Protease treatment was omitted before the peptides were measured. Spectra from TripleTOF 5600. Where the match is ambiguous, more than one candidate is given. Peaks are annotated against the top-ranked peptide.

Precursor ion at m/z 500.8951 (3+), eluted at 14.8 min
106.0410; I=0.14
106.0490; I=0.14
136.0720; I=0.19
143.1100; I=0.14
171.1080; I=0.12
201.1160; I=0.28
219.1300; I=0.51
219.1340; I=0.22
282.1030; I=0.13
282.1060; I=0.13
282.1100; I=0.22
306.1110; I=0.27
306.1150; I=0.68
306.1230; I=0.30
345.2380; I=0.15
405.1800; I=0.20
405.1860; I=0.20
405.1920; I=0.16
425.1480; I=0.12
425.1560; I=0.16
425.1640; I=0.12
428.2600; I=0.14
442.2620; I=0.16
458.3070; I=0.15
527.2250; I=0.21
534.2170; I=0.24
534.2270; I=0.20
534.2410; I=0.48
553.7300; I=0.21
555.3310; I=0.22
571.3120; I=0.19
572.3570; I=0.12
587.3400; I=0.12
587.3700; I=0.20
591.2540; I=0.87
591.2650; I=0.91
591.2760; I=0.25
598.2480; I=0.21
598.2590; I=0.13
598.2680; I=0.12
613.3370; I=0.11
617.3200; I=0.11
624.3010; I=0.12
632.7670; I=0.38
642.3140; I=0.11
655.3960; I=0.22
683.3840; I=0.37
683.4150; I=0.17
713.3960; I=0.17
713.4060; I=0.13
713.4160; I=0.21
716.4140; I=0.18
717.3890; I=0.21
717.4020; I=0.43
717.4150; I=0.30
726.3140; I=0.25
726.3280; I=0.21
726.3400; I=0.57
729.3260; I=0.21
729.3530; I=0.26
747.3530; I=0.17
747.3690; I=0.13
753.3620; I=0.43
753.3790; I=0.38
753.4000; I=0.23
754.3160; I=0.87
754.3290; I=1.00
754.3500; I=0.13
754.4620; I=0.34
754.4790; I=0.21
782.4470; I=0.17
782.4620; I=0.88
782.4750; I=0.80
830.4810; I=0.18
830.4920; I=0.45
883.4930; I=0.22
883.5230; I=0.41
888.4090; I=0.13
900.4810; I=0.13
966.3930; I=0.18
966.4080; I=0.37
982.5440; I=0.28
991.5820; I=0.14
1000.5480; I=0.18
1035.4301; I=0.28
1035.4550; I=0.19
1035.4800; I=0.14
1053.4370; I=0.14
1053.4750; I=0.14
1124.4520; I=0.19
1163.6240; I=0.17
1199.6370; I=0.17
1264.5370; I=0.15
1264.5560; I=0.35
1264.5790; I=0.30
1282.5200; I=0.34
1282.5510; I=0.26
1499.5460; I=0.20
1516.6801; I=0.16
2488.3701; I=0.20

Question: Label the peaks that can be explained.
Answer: 106.0490 y(1) | 219.1340 y(2) | 747.3530 y(8) | 306.1230 b(3) | 405.1860 b(4) | 534.2270 b(5) | 591.2540 b(6) | 754.3160 b(7) | 966.3930 b(9) | 1053.4370 b(10) | 527.2250 b(10)++ | 1124.4520 b(11) | 598.2590 b(12)++ | 1282.5200 b(13) | 201.1160 y(2)-H2O | 729.3530 y(8)-H2O | 1035.4301 b(10)-H2O | 553.7300 b(11)-H2O++ | 1264.5370 b(13)-H2O | 632.7670 b(13)-H2O++ | 726.3140 a(7)

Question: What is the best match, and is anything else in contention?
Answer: (-17.03)-QGHVEGYPDSAASLS
P(correct): 99%

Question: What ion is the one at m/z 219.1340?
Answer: The ion observed at m/z 219.1340 is y(2). It represents the last 2 residues (LS), charge 1+.

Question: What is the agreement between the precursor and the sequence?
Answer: Calculation gives m/z 500.8916, hence an error of +7.1 ppm.

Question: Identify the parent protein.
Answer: Disintegrin and metalloproteinase domain-containing protein 8 (ADAM8, P78325), residues 108 to 122.